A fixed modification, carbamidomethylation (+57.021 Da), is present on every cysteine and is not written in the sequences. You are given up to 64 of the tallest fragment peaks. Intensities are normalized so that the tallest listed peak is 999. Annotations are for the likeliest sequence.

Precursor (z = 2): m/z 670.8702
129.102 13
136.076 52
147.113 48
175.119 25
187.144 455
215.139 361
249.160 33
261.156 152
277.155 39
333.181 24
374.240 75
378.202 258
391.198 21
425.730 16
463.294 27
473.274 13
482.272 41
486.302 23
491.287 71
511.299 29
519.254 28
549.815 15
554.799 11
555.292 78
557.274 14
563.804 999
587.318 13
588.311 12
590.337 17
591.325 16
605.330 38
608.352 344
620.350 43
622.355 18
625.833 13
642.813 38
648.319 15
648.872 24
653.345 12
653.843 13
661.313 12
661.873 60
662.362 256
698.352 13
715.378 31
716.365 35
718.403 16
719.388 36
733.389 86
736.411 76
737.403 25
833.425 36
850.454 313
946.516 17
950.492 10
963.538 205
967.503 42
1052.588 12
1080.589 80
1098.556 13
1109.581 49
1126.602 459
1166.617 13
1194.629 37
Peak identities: 129.102: y1-H2O; 136.076: immonium Y; 147.113: y1; 187.144: a2; 215.139: b2; 249.160: int IY-CO; 261.156: y2; 277.155: int IY; 374.240: y3; 378.202: b3; 391.198: int YLN; 425.730: y7++; 463.294: a4; 473.274: b4-H2O; 482.272: y8++; 491.287: b4; 511.299: y4; 519.254: int YLNQ; 555.292: y9-NH3++; 563.804: y9++; 587.318: b5-H2O; 591.325: y5-NH3; 605.330: b5; 608.352: y5; 620.350: y10++; 662.362: p-NH3++; 715.378: b6-H2O; 716.365: b6-NH3; 719.388: y6-NH3; 733.389: b6; 736.411: y6; 833.425: y7-NH3; 850.454: y7; 946.516: y8-NH3; 963.538: y8; 967.503: b8; 1052.588: a9; 1080.589: b9; 1109.581: y9-NH3; 1126.602: y9; 1194.629: b10
First choice: TIYLNQPHLNK (prob. 99%)
Mods: none | Theoretical neutral mass: 1339.7248 Da | Error: +0.8 ppm | Bonds covered: 10 of 10 | Order not shown by the fragments: none

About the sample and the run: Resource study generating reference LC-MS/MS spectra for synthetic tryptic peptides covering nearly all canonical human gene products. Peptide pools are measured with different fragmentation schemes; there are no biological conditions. The sample: run type: standard. Fragmentation | HCD. The peptides are synthetic standards.